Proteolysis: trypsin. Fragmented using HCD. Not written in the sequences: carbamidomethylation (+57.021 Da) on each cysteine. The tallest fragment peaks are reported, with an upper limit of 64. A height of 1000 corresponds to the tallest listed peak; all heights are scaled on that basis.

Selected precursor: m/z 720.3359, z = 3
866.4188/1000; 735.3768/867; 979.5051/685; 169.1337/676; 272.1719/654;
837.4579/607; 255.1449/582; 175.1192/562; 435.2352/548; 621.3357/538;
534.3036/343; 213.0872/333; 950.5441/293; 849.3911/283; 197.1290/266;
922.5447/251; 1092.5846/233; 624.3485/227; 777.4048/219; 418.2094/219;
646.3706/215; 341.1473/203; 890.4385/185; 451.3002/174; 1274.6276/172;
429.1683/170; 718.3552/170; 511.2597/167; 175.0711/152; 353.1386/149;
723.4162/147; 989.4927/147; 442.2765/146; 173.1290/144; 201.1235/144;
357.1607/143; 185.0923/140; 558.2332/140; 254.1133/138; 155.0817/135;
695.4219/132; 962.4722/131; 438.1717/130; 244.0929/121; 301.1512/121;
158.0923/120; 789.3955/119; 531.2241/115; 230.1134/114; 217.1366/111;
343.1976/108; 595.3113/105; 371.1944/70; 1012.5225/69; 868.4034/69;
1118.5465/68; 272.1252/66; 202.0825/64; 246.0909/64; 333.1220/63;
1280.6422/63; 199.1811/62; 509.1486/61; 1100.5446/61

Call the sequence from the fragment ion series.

For the precursor at m/z 720.3359 in charge state 3+, the neutral mass is 2157.986 Da.

The y-ion series, read from the C-terminus, with a start of 19.018 (water plus a proton):
y1 175.1192: +156.1014 = R
y2 272.1719: +97.0527 = P
y3 435.2352: +163.0633 = Y
y4 534.3036: +99.0684 = V
y5 621.3357: +87.0321 = S
y6 735.3768: +114.0411 = N
y7 866.4188: +131.0420 = M
y8 979.5051: +113.0863 = L/I
y9 1092.5846: +113.0795 = L/I
What remains between the final y ion and the whole peptide (MH+)? 1066.41 = a gap of unknown composition

Here is the b series, read from the N-terminus and starting from a proton (1.007):
b2 175.0711: +174.0638 = a mass that would fit S + S
b3 272.1252: +97.0541 = P
b4 371.1944: +99.0692 = V
b5 531.2241: +160.0297 = C(+57.02)

Across the two ladders, b 531.2241 to the complement of y 1092.5846: 536.19 = a gap of unknown composition

Reading, N- to C-terminus: <gap 174.0638>PVC<gap 536.19>LLMNSVYPR (unresolved stretches are given as masses). Each L may be isoleucine.

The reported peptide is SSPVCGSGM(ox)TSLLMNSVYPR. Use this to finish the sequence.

SS weighs 174.064, for the gap of 174.0638.
GSGM(ox)TS weighs 536.190, for the gap of 536.19.
The peptide's calculated mass is 2157.986 Da.

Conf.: 0.99
Peak identities: y(1)-NH3 = 158.0923; int. PV-CO = 169.1337; int. SL-CO = 173.1290; b(2) = 175.0711; y(1) = 175.1192; int. SP = 185.0923; int. PV = 197.1290; int. SL = 201.1235; int. NS = 202.0825; int. MN = 246.0909; b(3)-H2O = 254.1133; y(2)-NH3 = 255.1449; b(3) = 272.1252; y(2) = 272.1719; int. NSV = 301.1512; int. MNS = 333.1220; a(4) = 343.1976; int. PVC = 357.1607; b(4) = 371.1944; y(3)-NH3 = 418.2094; y(3) = 435.2352; b(5) = 531.2241; y(4) = 534.3036; int. PVCGSG = 558.2332; y(5) = 621.3357; y(6)-NH3 = 718.3552; y(6) = 735.3768; y(7)-NH3 = 849.3911; y(7) = 866.4188; y(8)-NH3 = 962.4722; y(8) = 979.5051; y(9) = 1092.5846